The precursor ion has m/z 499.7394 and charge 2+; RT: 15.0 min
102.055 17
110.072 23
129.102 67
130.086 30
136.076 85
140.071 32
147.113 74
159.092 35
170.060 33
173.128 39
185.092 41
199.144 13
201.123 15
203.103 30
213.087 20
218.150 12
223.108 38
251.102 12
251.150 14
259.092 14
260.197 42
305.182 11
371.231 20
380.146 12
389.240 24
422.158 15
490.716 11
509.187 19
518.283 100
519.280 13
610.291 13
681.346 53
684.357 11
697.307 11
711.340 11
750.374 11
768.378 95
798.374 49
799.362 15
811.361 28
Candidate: ETSYEEIK
Match probability: 0.99
Modifications: none; Molecular formula: C43H67N9O18; Precursor mass error: +3.8 ppm; Share of listed intensity explained: 64%; Bonds covered: 6 of 7; Protein: Glyceraldehyde-3-phosphate dehydrogenase (Celly_2598, F0R9S0); Neutral mass: 997.464 Da
What each peak is:
518.283 → y_4
768.378 → y_6
136.076 → immonium Y
147.113 → y_1
129.102 → y_1-H2O
681.346 → y_5
260.197 → y_2
223.108 → internal SY-CO
203.103 → a_2
130.086 → y_1-NH3
389.240 → y_3
213.087 → b_2-H2O
371.231 → y_3-H2O
509.187 → internal SYEE
102.055 → a_1
422.158 → internal YEE
259.092 → internal EE
380.146 → internal SYE
251.102 → internal SY
750.374 → y_6-H2O

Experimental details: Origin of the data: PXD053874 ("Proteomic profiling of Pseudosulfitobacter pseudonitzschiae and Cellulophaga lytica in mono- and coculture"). Species listed for the study: Cellulophaga lytica and Pseudosulfitobacter pseudonitzschiae. Sample details: material: cells from agar colonies; medium: RMAR agar (1.2% agar). The protein sample was treated with trypsin for digestion. Mass spectrometer: Orbitrap Exploris 480. Fragmentation method: HCD.